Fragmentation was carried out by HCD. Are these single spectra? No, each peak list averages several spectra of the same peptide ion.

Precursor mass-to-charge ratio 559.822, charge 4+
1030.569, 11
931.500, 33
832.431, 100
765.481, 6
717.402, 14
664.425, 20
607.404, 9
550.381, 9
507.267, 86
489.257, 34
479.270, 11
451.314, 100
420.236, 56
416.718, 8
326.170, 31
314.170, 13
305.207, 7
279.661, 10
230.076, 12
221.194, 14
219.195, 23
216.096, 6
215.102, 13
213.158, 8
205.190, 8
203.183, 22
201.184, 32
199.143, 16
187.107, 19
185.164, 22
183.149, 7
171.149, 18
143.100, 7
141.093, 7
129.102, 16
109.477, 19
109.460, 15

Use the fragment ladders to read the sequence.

The precursor is at m/z 559.822, its charge is 4+, and its neutral mass is 2235.259 Da.

y series | from C-terminus | start H2O + H+ (19.018):
y1 451.314: +432.296 = K(+304.21)
y2 550.381: +99.067 = V
y3 607.404: +57.023 = G
y4 664.425: +57.021 = G
y5 765.481: +101.056 = T
From: last y ion; to: whole peptide (MH+); difference: 1470.79 = an unresolved gap

b series, N-terminal residue first, counted from a proton (1.007):
b1 420.236: +419.229 = D with the terminal +304.21
b2 507.267: +87.031 = S
b4 717.402: +210.135 = a gap that fits L/I + P (order open)
b5 832.431: +115.029 = D
b6 931.500: +99.069 = V
b7 1030.569: +99.069 = V

The complement of y 765.481 lies 441.22 from b 1030.569: an unresolved gap

Result: [+304.2054]-DS<210.135>DVV<441.22>TGGVK[+304.2054], incomplete where a mass is shown.

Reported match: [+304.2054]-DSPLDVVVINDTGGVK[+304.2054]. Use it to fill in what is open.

210.135 = PL (calculated 210.137)
441.22 = VIND (calculated 441.222)
Total: 2235.257 Da calculated, 2235.259 Da from the precursor.

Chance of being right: 98%
Fragment matches:
  832.431 b5
  451.314 y1
  507.267 b2
  420.236 b1
  489.257 b2-H2O
  931.500 b6
  326.170 PLD internal
  185.164 VI-CO internal
  664.425 y4
  187.107 DV-CO internal
  171.149 VV-CO internal
  199.143 VV internal
  717.402 b4
  314.170 DVV internal
  215.102 DV internal
  230.076 ND internal
  1030.569 b7
  479.270 a2
  607.404 y3
  550.381 y2
  213.158 VI internal
  305.207 whole tag
  765.481 y5
  216.096 TGG internal